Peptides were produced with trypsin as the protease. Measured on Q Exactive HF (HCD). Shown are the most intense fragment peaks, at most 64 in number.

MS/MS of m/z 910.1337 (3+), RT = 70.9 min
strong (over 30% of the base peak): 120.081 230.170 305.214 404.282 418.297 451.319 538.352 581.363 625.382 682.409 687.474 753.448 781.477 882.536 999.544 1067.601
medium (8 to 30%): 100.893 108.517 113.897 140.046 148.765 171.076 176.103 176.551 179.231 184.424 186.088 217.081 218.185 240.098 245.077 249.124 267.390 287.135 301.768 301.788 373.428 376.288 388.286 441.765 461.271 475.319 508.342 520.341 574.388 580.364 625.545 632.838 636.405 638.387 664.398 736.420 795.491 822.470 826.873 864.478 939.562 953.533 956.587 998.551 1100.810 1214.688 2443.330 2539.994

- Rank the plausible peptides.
  (+304.21)-LYTVTGQFTDEESAEQSSK(+304.21) [firm]

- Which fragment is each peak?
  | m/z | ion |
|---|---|
| 451.319 | y1 |
| 538.352 | y2 |
| 625.382 | y3 |
| 753.448 | y4 |
| 953.533 | y6 |
| 418.297 | b1 |
| 581.363 | b2 |
| 682.409 | b3 |
| 781.477 | b4 |
| 882.536 | b5 |
| 939.562 | b6 |
| 1067.601 | b7 |
| 1214.688 | b8 |
| 520.341 | y2-H2O |
| 736.420 | y4-NH3 |
| 864.478 | y5-H2O |
| 664.398 | b3-H2O |
| 186.088 | int GQ |
| 217.081 | int TD |
| 245.077 | int DE |
| 249.124 | int FT |
| 287.135 | int TGQ |
| 120.081 | imm F |
| 305.214 | whole tag |

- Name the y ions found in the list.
  y1, y2, y3, y4 and y6.

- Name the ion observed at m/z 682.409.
  The peak at m/z 682.409 belongs to b3, i.e. the first 3 residues (LYT), charge 1+.

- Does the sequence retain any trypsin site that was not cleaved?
  None.

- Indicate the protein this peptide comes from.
  PsbP domain-containing protein 3, chloroplastic (PPD3, Q9S720), residues 218 to 236.